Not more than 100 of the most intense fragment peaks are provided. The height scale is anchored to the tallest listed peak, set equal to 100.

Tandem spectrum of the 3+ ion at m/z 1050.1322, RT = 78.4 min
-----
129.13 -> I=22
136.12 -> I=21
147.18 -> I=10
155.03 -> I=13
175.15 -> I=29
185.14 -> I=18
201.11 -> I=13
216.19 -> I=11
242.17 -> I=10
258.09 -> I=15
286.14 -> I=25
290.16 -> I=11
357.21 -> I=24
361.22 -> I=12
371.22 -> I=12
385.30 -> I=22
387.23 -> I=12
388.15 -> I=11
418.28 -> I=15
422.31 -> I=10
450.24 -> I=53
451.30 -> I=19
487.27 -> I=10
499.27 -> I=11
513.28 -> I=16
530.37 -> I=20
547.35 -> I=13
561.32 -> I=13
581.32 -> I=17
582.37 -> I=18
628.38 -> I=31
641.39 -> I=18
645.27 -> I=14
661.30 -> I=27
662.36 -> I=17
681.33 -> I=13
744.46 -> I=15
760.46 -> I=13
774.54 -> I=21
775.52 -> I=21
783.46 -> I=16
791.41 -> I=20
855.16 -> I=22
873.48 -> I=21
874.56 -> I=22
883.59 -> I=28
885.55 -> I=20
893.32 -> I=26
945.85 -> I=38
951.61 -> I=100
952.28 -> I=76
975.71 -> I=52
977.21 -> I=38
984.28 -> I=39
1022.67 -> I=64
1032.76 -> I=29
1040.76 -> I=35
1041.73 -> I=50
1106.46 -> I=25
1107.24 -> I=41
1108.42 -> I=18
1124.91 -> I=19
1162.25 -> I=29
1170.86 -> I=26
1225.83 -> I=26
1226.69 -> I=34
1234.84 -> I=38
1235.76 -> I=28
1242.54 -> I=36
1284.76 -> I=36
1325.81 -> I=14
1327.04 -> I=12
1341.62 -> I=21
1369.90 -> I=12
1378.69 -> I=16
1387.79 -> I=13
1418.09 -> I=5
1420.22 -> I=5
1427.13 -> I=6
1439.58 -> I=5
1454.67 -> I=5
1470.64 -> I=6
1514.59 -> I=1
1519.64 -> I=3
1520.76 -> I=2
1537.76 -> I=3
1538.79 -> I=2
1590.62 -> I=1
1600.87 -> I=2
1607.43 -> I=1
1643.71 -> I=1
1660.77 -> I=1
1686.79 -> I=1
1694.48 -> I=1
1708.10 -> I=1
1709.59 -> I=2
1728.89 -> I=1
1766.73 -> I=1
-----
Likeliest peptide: [Gln->pyro-Glu]-QLAPGMVQQMQSVCSDCNGEGEVINEKDR 99%
Mods: cyclisation to pyroglutamate on the N-terminus
Elemental formula: C126H206N38O48S4
Calculated mass: 3147.3730 Da
Precursor error: +0.6 ppm
Matched intensity: 35%
Protein match: DnaJ homolog subfamily A member 2 (Dnaja2, Q9QYJ0)
Taxon: Mus musculus
Observed mass: 3147.375 Da
Ions assigned: 175.15 (y(1)); 290.16 (y(2)); 418.28 (y(3)); 450.24 (b(5)); 451.30 (b(5) 13C); 530.37 (y(9)^2+ or y(4)-NH3); 547.35 (y(4)); 581.32 (b(6)); 661.30 (y(5)); 774.54 (y(6)); 791.41 (b(8)-NH3); 873.48 (y(7)); 952.28 (b(18)^2+); 975.71 (y(27)^3+); 977.21 (y(18)^2+); 1041.73 (y(19)^2+); 1107.24 (y(20)^2+); 1170.86 (y(21)^2+); 1234.84 (y(22)^2+); 1284.76 (y(23)^2+); 1378.69 (y(25)^2+); 1418.09 (y(26)-H2O^2+); 1427.13 (y(26)^2+); 1519.64 (y(28)^2+); 1686.79 (b(16))

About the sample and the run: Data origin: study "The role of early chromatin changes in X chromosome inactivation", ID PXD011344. The sample material stems from Mus musculus. Experimental condition: strain: TX1072 female embryonic stem cell line or derived clone; material: embryonic stem cell nuclear extract; extract: anti-FLAG immunoprecipitation, on-bead digest. Digestion protease: trypsin. Acquired on Orbitrap Fusion with HCD. Fragment tolerance: 0.5 m/z.